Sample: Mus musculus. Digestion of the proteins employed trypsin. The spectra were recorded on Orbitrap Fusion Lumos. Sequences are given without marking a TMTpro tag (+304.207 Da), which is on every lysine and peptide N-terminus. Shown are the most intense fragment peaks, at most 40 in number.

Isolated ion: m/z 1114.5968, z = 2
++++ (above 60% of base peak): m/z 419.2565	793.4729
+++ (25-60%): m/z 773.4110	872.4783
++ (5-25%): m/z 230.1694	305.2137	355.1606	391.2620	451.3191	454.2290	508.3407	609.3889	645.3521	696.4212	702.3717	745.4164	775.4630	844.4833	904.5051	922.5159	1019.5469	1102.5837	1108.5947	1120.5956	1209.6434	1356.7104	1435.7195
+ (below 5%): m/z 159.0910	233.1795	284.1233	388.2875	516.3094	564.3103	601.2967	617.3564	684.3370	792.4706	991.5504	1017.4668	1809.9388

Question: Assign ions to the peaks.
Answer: W immonium (159.0910) | internal-PEG (284.1233) | intact tag (305.2137) | internal-PEGA (355.1606) | a1 (391.2620) | b1 (419.2565) | y1 (451.3191) | internal-PEGAV (454.2290) | y2 (508.3407) | b2 (516.3094) | internal-PEGAVF (601.2967) | y3 (609.3889) | a3 (617.3564) | b3 (645.3521) | y4 (696.4212) | b4 (702.3717) | a5 (745.4164) | b5 (773.4110) | y5-H2O (775.4630) | y5 (793.4729) | a6 (844.4833) | b6 (872.4783) | y6-H2O (904.5051) | y6 (922.5159) | a7 (991.5504) | b7 (1019.5469) | b8-H2O (1102.5837) | y7 (1108.5947) | b8 (1120.5956) | y8 (1209.6434) | y9 (1356.7104) | b10 (1435.7195) | y14 (1809.9388)

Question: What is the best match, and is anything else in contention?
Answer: NPEGAVFTWEPSTGK
Reliability: 0.99

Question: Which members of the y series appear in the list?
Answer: y1, y2, y3, y4, y5, y6, y7, y8, y9 and y14.

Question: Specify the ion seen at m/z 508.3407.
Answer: What appears at m/z 508.3407 is y2, namely the last 2 residues (GK), charge 1+.